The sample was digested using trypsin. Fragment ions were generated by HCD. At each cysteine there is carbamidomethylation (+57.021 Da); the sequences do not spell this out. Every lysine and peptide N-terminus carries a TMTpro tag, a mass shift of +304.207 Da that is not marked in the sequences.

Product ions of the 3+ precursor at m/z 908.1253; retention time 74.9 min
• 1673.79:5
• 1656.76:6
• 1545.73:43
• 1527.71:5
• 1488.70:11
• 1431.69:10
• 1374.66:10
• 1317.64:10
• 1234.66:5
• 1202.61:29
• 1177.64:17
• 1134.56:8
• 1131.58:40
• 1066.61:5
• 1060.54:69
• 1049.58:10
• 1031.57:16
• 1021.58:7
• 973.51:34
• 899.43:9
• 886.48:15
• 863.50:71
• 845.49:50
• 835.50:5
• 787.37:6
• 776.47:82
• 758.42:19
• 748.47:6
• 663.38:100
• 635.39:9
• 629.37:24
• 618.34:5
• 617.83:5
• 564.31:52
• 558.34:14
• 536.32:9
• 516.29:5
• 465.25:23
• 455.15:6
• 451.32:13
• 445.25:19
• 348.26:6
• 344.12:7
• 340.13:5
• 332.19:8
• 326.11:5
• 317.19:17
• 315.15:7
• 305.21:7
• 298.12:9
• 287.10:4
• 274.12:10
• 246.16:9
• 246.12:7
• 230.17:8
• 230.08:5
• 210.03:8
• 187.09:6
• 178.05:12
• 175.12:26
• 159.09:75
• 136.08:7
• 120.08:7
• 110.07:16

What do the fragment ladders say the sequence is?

The precursor ion (m/z 908.1253, charge 3+) has a neutral mass of 2721.354 Da.

y fragments, read from the C-terminus, starting with one water and one proton (19.018):
y1 175.12: +156.10 = R
y2 246.16: +71.04 = A
y3 317.19: +71.03 = A
y4 445.25: +128.06 = Q
y5 558.34: +113.09 = L/I
y6 629.37: +71.03 = A
y7 758.42: +129.05 = E
y8 886.48: +128.06 = Q
y9 973.51: +87.03 = S
y10 1060.54: +87.03 = S
y11 1131.58: +71.04 = A
y12 1202.61: +71.03 = A
y13 1317.64: +115.03 = D
y14 1374.66: +57.02 = G
y15 1431.69: +57.03 = G
y16 1488.70: +57.01 = G
y17 1545.73: +57.03 = G
y18 1673.79: +128.06 = Q
From: last y ion; to: whole peptide (MH+); difference: 1048.57 = residues not identified by this step

b series (read from the N-terminus; start 1.007, a proton):
b1 465.25: +464.24 = C(+57.02) with the terminal +304.21
b2 564.31: +99.06 = V
b3 663.38: +99.07 = V
b4 776.47: +113.09 = L/I
b5 863.50: +87.03 = S
b6 1049.58: +186.08 = W
b7 1177.64: +128.06 = Q
b8 1234.66: +57.02 = G

Answer: the peptide is CVVLSWQGGGGDAASSQEALQAAR, with calculated mass 2721.347 Da. The masses do not tell L from I, so that choice is not read from the ladders.

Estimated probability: 0.99
Matched peaks:
imm(W)	159.09
y1	175.12
int(GGD)	230.08
int(SW-CO)	246.12
y2	246.16
int(SW)	274.12
int(GGGD)	287.10
whole tag	305.21
int(WQ)	315.15
y3	317.19
y4	445.25
b1	465.25
a2	536.32
y5	558.34
b2	564.31
y6	629.37
a3	635.39
b3	663.38
a4	748.47
y7	758.42
b4	776.47
a5	835.50
b5-H2O	845.49
b5	863.50
y8	886.48
y9	973.51
a6	1021.58
b6-H2O	1031.57
b6	1049.58
y10	1060.54
y11	1131.58
b7	1177.64
y12	1202.61
b8	1234.66
y13	1317.64
y14	1374.66
y15	1431.69
y16	1488.70
y17-H2O	1527.71
y17	1545.73
y18-NH3	1656.76
y18	1673.79